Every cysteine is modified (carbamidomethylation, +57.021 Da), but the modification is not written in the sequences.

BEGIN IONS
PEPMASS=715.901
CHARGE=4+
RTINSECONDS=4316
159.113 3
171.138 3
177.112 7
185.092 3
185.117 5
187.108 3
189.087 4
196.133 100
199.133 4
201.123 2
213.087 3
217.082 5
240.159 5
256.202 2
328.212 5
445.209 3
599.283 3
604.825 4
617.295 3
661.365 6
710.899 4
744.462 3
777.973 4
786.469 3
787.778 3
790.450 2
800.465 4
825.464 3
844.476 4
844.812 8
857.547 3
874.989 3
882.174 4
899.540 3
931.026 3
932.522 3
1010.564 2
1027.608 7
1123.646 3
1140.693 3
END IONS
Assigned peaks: a2 (189.087), b2 (217.082), y11(2+) (604.825), y12(2+) (661.365), y13(2+) (710.899), y22(3+) (787.778), y23(3+) (825.464), y24(3+) (844.476), y24(3+) isotope (844.812), y25(3+) (882.174), y17(2+) (931.026), y21(2+) (1123.646)
Best hit: SEIGLDSGLKLDIVVIGSVVVSREGYR (0.90)
PTMs: none; Matched intensity: 20%; Bonds covered: 9 of 26; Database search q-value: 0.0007; Taxon: Drosophila melanogaster

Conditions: Organism of origin: Drosophila melanogaster. Recorded for this sample: material: ovary; extract: streptavidin-enriched biotinylated peptides. Enzyme: trypsin. The peptide ions were fragmented by HCD; the mass spectrometer was Orbitrap Eclipse.